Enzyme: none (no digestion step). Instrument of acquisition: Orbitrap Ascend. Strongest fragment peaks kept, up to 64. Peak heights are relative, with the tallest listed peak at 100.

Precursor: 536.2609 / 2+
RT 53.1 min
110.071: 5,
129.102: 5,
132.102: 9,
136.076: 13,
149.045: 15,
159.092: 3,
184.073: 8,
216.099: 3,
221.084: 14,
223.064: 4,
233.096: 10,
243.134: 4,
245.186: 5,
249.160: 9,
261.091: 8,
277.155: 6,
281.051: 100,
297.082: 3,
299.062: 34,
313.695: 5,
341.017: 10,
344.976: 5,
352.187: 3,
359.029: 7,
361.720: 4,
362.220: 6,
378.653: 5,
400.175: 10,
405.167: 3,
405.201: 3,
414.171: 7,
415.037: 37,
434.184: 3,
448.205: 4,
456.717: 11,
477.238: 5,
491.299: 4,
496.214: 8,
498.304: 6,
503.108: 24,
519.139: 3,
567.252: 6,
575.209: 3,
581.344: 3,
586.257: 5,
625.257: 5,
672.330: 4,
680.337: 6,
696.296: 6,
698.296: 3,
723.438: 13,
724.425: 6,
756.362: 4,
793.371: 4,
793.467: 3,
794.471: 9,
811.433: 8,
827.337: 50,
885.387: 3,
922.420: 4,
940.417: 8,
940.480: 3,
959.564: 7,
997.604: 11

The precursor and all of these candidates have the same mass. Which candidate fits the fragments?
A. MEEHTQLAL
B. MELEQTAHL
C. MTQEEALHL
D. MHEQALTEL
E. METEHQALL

E - METEHQALL.

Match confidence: very strong
Peak identities: Imm-H at 110.071 | y1 at 132.102 | a2 at 233.096 | y2 at 245.186 | b2 at 261.091 | b6^2+ at 378.653 | b7-18^2+ at 405.167 | b7^2+ at 414.171 | int. TEHQ at 496.214 | y5 at 581.344 | y7 at 811.433 | b7 at 827.337 | b8 at 940.417 | y8 at 940.480